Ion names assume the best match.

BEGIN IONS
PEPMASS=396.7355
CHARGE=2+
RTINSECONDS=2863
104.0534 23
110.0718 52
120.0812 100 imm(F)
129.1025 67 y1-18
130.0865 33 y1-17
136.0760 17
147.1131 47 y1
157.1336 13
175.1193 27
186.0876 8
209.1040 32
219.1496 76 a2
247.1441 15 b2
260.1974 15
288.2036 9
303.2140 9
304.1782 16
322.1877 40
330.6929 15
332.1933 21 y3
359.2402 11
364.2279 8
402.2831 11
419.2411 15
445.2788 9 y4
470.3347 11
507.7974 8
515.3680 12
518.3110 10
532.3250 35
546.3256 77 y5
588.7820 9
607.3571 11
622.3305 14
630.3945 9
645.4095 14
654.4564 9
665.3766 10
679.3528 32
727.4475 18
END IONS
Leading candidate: FVTLGQK
Estimated probability: 95%
Lower-ranked matches: nothing close
Modified residues: none
Theoretical neutral mass: 791.4541 Da
Precursor mass error: +2.9 ppm
Bonds covered: 4 of 6
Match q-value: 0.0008
Taxon: Mus musculus
Probably mixed in: HAIPIIK, charge 2, m/z 396.26; its peaks: 209.1040 b2; 260.1974 y2; 322.1877 b3; 419.2411 b4; 470.3347 y4; 532.3250 b5; 645.4095 b6; 654.4564 y6

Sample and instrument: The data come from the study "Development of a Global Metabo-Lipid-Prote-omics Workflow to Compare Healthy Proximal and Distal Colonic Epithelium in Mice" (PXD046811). The sample analysed here came from Mus musculus. Sample conditions: genotype: wild type; health: healthy. The proteins were cleaved with trypsin. Measured on Q Exactive HF-X (HCD).